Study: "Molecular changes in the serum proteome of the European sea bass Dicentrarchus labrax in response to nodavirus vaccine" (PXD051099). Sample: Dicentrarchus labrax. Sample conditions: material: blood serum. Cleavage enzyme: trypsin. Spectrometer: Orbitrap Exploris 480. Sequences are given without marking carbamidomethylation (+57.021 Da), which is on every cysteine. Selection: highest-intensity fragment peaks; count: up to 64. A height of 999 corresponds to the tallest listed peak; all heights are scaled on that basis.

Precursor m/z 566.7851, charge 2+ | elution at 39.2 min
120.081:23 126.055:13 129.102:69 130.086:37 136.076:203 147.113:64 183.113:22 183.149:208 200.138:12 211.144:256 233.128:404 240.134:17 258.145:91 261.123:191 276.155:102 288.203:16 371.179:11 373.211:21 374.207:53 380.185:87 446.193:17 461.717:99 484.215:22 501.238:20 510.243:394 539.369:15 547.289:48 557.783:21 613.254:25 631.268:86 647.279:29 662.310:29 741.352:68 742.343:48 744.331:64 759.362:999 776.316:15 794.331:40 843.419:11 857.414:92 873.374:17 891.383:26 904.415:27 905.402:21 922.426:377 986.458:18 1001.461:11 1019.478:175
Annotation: 147.113 [y1] | 276.155 [y2] | 662.310 [y5] | 759.362 [y6] | 380.185 [y6 2+] | 922.426 [y7] | 461.717 [y7 2+] | 1019.478 [y8] | 510.243 [y8 2+] | 211.144 [b2] | 374.207 [b3] | 857.414 [b7] | 986.458 [b8] | 129.102 [y1-H2O] | 130.086 [y1-NH3] | 258.145 [y2-H2O] | 741.352 [y6-H2O] | 742.343 [y6-NH3] | 371.179 [y6-H2O 2+] | 904.415 [y7-H2O] | 905.402 [y7-NH3] | 1001.461 [y8-H2O] | 501.238 [y8-H2O 2+] | 183.149 [a2] | 557.783 [precursor-H2O 2+] | 233.128 [internal PY-CO] | 261.123 [internal PY] | 484.215 [internal PDRD] | 613.254 [internal PDRDE] | 744.331 [internal PYPDRD] | 136.076 [Imm-Y]
Best hit: LPYPDRDEK
Probability: 99%
Elemental formula: C50H77N13O17; Theoretical neutral mass: 1131.5560 Da; Source protein: Alpha-2-macroglobulin (LOC127362165, A0A8P4G730); Position in protein: 661-669; Observed mass: 1131.556 Da; Cleavage: one end was not made by the enzyme; Stretches of unproven order: D5-D7